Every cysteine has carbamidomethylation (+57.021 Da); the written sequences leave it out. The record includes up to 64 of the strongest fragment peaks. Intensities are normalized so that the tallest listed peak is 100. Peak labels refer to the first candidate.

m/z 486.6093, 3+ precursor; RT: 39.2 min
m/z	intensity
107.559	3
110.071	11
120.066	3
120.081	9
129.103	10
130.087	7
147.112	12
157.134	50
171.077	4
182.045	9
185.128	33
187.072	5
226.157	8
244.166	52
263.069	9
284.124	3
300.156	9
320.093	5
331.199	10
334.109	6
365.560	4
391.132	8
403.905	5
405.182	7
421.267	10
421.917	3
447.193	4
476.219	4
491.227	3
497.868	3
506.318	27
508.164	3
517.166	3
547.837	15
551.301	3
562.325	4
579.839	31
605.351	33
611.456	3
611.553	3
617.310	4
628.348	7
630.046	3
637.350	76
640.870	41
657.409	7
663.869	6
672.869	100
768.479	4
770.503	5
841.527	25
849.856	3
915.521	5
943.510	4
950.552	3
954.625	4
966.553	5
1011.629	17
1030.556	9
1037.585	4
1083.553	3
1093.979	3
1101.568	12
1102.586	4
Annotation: y1 +K 147.112, y2 +P 244.166, y3 +S 331.199, y6 +RVA 657.409, y8 +AI 841.527, y8++ 421.267, y10 +GI 1011.629, y10++ 506.318, y11++ +M[Oxidation] 579.839, y12++ +D 637.350, y13++ +A 672.869, b2 +LA 185.128, b3 +D 300.156, b4 +M[Oxidation] 447.193, y1-H2O 129.103, y1-NH3 130.087, y2-H2O 226.157, y11-CH4SO++ 547.837, y12-CH4SO++ 605.351, y12-H2O++ 628.348, y13-CH4SO++ 640.870, y13-H2O++ 663.869, a2 157.134, AD internal 187.072, DM[Oxidation] internal 263.069, DM[Oxidation]G internal 320.093, ADM[Oxidation] internal 334.109
Top hit: LADM[Oxidation]GIAIRVASPK
Certainty: confident
Mods: oxidation on M4 | Calculated monoisotopic mass: 1456.8072 Da | Bond coverage: 9 of 13 | Source protein: RNA-splicing ligase RtcB homolog (RTCB, Q9Y3I0)

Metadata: Taxon: Homo sapiens. The protease used was trypsin. Fragment ions were generated by HCD.